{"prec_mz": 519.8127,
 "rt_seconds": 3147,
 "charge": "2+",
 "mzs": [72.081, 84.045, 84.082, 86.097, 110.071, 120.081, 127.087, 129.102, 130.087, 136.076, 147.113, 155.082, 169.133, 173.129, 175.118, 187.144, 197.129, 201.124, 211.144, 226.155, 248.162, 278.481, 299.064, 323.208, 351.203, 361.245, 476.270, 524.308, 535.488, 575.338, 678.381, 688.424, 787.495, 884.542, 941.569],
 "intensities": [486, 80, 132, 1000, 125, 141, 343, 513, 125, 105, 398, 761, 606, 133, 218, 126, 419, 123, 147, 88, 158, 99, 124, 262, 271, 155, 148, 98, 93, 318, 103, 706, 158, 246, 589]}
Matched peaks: 72.081 Imm-V; 84.082 Imm-K-NH3; 86.097 Imm-L/I; 127.087 a2; 129.102 y1-H2O; 130.087 y1-NH3; 147.113 y1; 155.082 b2; 169.133 internal-PV-CO; 197.129 internal-PV; 248.162 y2; 323.208 a4; 351.203 b4; 361.245 y3; 476.270 y4; 524.308 internal-PVLVD; 575.338 y5; 678.381 b7; 688.424 y6; 787.495 y7; 884.542 y8; 941.569 y9
Putative IDs:
1) PGPVLVDITK [0.99]
Error: -1.2 ppm; Explained intensity: 83%; Precursor neutral mass: 1037.611 Da; Order not fixed by the main ion series: none

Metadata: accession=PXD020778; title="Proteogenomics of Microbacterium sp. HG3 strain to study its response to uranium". Sample species: Microbacterium sp. Sample details: strain: HG3. Enzyme used for proteolysis: trypsin. Analysis was carried out on Q Exactive HF.